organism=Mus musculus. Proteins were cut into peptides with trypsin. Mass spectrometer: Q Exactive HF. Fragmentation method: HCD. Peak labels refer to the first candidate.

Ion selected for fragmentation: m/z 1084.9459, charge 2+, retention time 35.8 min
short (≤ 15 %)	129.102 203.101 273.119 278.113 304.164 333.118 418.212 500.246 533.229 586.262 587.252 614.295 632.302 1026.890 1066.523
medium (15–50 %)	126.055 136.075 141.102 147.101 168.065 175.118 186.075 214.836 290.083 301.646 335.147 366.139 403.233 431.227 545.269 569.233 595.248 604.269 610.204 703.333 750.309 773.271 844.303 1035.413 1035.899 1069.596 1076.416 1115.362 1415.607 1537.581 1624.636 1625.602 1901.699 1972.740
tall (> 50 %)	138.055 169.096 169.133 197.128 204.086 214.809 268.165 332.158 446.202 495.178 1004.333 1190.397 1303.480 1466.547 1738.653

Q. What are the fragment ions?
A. 175.118 y1 +R; 335.147 y2 +C[+57.0215]; 495.178 y3 +C[+57.0215]; 610.204 y4 +D; 773.271 y5 +Y; 844.303 y6 +A; 1004.333 y7 +C[+57.0215]; 1190.397 y8 +E[+57.0215]; 1303.480 y9 +I; 1466.547 y10 +Y; 1537.581 y11 +A; 1738.653 y13 +NS; 1972.740 y15 +AY; 1035.413 y16^2+ +P; 197.128 b2 +VP; 268.165 b3 +A; 431.227 b4 +Y; 545.269 b5 +N; 632.302 b6 +S; 703.333 b7 +A; 1026.890 y16-NH3^2+; 614.295 b6-H2O; 169.133 a2; 403.233 a4; 141.102 internal PA-CO; 169.096 internal PA; 273.119 internal NSA; 278.113 internal YN; 332.158 internal PAY; 446.202 internal PAYN; 533.229 internal PAYNS; 604.269 internal PAYNSA; 136.075 Y immonium

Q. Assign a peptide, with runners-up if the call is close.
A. VPAYNSAYIE[+57.0215]C[+57.0215]AYDC[+57.0215]C[+57.0215]R (90%)

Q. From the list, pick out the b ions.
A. b2, b3, b4, b5, b6 and b7.

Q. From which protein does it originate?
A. Mucin-2 (Fcgbpl1, E9PVG8), residues 663 to 679.

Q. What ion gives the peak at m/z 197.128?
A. m/z: 197.128 | Ion: b2 | Description: the first 2 residues (VP), charge 1+